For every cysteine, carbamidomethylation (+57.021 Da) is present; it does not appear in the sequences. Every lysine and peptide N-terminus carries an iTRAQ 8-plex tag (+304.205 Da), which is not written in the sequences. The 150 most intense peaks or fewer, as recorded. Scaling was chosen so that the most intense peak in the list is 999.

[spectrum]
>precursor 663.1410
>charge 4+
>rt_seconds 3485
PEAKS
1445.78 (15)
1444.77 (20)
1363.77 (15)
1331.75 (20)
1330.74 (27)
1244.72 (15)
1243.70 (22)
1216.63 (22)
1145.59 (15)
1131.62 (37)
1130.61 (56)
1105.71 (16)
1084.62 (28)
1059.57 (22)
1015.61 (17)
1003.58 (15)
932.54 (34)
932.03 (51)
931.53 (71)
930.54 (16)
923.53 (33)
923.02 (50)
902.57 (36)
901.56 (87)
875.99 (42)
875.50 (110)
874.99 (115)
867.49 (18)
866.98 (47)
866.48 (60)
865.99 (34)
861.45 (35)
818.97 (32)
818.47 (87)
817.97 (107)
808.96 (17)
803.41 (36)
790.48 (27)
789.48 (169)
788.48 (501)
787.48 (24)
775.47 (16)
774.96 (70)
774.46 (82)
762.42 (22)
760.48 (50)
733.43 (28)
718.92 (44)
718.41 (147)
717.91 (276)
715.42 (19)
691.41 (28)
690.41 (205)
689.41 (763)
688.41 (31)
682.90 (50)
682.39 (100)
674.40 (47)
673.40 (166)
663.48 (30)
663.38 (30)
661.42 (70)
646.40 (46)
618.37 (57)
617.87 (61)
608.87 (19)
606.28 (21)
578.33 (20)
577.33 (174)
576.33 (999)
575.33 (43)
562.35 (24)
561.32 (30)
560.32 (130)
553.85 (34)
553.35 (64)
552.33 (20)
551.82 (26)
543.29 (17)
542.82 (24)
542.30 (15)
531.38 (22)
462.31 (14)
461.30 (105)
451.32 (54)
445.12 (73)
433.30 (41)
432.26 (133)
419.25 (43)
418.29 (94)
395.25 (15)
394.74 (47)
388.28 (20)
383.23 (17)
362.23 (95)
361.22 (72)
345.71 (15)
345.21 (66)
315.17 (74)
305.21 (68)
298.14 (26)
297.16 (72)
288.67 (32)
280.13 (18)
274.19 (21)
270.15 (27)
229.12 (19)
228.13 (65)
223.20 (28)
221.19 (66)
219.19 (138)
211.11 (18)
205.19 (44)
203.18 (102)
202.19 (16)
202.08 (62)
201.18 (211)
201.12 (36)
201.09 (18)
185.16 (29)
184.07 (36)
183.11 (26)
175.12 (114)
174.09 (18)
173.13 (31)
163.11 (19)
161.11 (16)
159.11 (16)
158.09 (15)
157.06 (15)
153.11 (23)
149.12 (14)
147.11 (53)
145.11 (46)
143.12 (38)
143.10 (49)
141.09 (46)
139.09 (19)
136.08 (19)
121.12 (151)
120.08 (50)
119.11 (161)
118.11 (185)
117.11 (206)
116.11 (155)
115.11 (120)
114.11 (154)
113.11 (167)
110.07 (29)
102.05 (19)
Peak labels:
576.33 b3
689.41 b4
788.48 b5
717.91 y10++
117.11 reporter
690.41 b4 iso1
118.11 reporter
577.33 b3 iso1
789.48 b5 iso1
113.11 reporter
673.40 y6
119.11 reporter
116.11 reporter
114.11 reporter
121.12 reporter
718.41 y10++ iso1
432.26 y4
560.32 y5
115.11 reporter
874.99 y13++
175.12 y1
875.50 y13++ iso1
817.97 y12++
461.30 b2
682.39 y9++
362.23 b1
818.47 y12++ iso1
901.56 b6
774.46 y11++
315.17 int(LNS)
297.16 int(LNS-H2O)
361.22 y3
931.53 y14++
774.96 y11++ iso1
661.42 a4
305.21 cleaved tag
228.13 int(LN)
553.35 y7++
202.08 int(NS)
617.87 y8++
866.48 y13-NH3++
618.37 y8++ iso1
932.03 y14++ iso1
760.48 a5
682.90 y9++ iso1
923.02 y14-NH3++
866.98 y13-NH3++ iso1
674.40 y6 iso1
718.92 y10++ iso2
875.99 y13++ iso2
201.12 int(SL)
184.07 int(NS-H2O)
902.57 b6 iso1
865.99 y13-H2O++
932.54 y14++ iso2
553.85 y7++ iso1
923.53 y14-NH3++ iso1
818.97 y12++ iso2
173.13 int(SL-CO)
561.32 y5 iso1
1084.62 b8-H2O
691.41 b4 iso2
790.48 b5 iso2
183.11 int(SL-H2O)
562.35 int(EK)
274.19 y2
578.33 b3 iso2
102.05 imm E
608.87 y8-H2O++
229.12 int(DL)
174.09 int(NS-CO)
201.09 int(AE)
867.49 y13-NH3++ iso2
808.96 y12-H2O++
543.29 y5-NH3
1015.61 b7
775.47 y11++ iso2
1105.71 y7
542.30 y5-H2O
158.09 y1-NH3
1363.77 y9
462.31 b2 iso1
Candidates:
1. GVDLVLNSLAEEKLQASVR 99%
Mods: only the fixed ones | Chemical formula: C102[13C]14H201N31[15N]2O36 | Bonds covered: 18 of 18 | From protein: Fatty acid synthase (Fasn, P12785) | Position in protein: 1734-1752 | Residues whose order the peaks leave open: none

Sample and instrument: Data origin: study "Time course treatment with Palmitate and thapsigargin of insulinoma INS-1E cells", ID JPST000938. This sample is of Rattus rattus origin. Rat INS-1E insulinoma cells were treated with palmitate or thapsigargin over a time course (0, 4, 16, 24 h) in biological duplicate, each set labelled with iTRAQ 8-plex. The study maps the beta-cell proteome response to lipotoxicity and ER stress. Sample conditions: material: INS-1E insulinoma cells; strain: INS-1E. Protease: trypsin. Fragmentation: HCD; instrument: LTQ Orbitrap Velos.